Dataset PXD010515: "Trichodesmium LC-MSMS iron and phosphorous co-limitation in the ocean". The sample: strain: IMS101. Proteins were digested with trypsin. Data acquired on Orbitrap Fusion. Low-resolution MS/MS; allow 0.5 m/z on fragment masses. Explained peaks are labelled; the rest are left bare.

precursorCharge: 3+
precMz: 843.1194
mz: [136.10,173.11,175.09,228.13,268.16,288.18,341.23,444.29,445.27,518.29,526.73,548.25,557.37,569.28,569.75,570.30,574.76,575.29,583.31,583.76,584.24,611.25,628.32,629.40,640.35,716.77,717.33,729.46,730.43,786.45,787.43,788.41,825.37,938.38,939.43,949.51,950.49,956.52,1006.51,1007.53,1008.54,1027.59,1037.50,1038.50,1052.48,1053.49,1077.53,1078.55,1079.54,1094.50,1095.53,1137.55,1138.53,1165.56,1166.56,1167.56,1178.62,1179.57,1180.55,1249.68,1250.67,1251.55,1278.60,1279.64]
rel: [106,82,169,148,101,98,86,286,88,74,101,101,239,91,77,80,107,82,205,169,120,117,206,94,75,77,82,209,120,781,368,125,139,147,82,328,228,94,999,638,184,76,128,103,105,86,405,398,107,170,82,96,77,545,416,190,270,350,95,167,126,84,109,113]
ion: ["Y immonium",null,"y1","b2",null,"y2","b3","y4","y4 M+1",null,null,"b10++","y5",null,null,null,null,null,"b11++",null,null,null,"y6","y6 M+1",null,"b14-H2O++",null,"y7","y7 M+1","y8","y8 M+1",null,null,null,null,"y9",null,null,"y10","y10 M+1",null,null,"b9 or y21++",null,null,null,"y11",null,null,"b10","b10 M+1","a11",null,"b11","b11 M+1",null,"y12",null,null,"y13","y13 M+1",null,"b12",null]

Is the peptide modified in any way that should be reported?
Yes, it bears carbamidomethylation on C7.

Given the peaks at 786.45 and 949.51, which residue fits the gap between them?
The gap equals 163.06 and corresponds to tyrosine (Y), which has a residue mass of 163.06.

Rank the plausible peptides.
* LNILTHC[Carbamidomethyl]NAGALATAGYGTALGVIR - 99%

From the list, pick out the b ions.
b2, b3, b10, b11 and b12.

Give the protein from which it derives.
Methylthioribose-1-phosphate isomerase (mtnA, Q113K5), residues 158 to 182.

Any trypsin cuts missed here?
It has none.

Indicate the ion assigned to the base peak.
The peak at m/z 1006.51 belongs to y10, i.e. the last 10 residues (GYGTALGVIR), charge 1+.